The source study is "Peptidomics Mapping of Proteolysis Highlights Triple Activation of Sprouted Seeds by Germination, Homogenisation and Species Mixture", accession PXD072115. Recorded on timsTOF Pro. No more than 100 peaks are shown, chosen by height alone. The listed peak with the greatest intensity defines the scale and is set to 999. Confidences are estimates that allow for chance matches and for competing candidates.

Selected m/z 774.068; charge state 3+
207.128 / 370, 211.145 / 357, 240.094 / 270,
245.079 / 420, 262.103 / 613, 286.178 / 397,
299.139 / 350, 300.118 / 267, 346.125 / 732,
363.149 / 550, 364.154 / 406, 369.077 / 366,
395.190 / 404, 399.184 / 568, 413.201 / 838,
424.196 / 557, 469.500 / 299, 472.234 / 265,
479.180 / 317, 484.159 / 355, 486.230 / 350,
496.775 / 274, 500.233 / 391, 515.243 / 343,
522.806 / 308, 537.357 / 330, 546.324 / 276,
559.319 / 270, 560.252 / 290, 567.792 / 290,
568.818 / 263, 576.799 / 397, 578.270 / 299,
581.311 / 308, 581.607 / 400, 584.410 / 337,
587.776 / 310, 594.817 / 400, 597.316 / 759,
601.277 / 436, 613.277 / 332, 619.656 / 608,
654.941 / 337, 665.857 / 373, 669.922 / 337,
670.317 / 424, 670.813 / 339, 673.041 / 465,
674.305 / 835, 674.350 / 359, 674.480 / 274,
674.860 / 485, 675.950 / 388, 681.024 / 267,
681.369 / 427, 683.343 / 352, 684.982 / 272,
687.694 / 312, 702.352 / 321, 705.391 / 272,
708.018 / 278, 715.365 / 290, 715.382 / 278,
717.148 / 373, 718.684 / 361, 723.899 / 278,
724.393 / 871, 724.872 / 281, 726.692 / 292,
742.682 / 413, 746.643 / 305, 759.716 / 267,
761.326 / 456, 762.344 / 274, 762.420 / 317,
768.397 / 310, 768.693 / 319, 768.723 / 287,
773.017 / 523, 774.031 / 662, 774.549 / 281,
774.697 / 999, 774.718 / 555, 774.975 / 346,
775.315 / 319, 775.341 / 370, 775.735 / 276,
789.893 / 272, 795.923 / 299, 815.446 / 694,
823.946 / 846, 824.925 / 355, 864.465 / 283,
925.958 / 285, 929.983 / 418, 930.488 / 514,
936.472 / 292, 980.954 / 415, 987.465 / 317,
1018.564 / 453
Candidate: IATPANWKPGDPVVISPDVTNE [fairly high, 85%]; alternatively none of these [very low, 15%]
Formula: C104H162N26O34 | Calculated mass: 2319.1747 Da | Matched intensity: 28% | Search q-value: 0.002 | Source protein: Peroxiredoxin (LOC101507526, A0A1S2YGY5) | Protein's organism: Cicer arietinum | Specificity: one end was not made by the enzyme
Marked peaks: y2-NH3 = 245.079, y2 = 262.103, b3 = 286.178, int SPD = 300.118, y3-NH3 = 346.125, y3 = 363.149, int SPDV = 399.184, int ISPD = 413.201, b11-NH3^2 = 567.792, int PANWK = 597.316, y6 = 674.305, b13^2 = 674.350, b14-NH3^2 = 715.382, b14^2 = 723.899, y7 = 761.326, precursor-NH3^3 = 768.397, b16-NH3^2 = 815.446, b16^2 = 823.946, b8-H2O = 864.465, b18^2 = 929.983, b18^2 13C = 930.488, b10-H2O = 1018.564